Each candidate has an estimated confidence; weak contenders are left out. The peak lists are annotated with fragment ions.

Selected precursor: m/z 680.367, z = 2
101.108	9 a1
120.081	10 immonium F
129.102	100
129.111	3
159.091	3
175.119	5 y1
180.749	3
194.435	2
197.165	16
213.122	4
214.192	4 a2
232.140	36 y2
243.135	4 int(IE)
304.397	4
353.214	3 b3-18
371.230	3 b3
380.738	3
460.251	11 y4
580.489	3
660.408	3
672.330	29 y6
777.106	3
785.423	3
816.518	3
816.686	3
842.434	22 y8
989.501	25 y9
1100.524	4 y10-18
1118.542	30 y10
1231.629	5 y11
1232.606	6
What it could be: {"KIEFGLPDLDGR": "high, 99%"}
Molecular formula: C61H98N16O19
Theoretical neutral mass: 1358.7194 Da
Intensity explained: 55%
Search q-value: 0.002
Protein: AAA+ ATPase domain-containing protein (PCOR1329_LOCUS42811, A0ABN9TWX9)
Location: 400-411
Observed mass: 1358.719 Da
Order not shown by the fragments: G5-L6, P7-D8, L9-D10

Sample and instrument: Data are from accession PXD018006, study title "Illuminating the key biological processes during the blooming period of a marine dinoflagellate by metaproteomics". The biological material was derived from Prorocentrum donghaiense. Proteins were subjected to digestion with trypsin. How were the spectra acquired? On Q Exactive HF, using HCD.